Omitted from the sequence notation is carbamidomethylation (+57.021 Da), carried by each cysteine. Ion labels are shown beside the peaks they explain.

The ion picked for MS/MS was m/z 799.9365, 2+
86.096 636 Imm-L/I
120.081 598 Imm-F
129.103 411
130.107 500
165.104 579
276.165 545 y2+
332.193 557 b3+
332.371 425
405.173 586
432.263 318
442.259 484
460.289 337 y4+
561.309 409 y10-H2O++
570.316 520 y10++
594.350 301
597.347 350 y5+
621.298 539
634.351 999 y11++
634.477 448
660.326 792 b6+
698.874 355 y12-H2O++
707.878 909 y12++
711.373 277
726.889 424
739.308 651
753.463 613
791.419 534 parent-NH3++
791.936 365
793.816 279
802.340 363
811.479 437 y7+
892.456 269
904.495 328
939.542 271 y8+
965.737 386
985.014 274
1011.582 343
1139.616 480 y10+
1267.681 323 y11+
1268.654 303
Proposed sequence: ALFQEAQTLHALTR, near certain, 99%
Formula: C71H115N21O21; Share of listed intensity explained: 49%; Bonds covered: 8 of 13; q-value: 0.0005; Measured neutral mass: 1597.858 Da; Order not fixed by the main ion series: A1-L2, E5-A6, T8-L9, A11-L12, T13-R14

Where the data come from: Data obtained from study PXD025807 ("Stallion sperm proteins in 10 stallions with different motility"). Biological source: Equus caballus. Sample conditions: material: spermatozoa; method: reversed-phase UHPLC, positive ESI, Q-TOF, auto MS/MS, label-free. Cleavage enzyme: trypsin. Fragmentation was carried out by CID.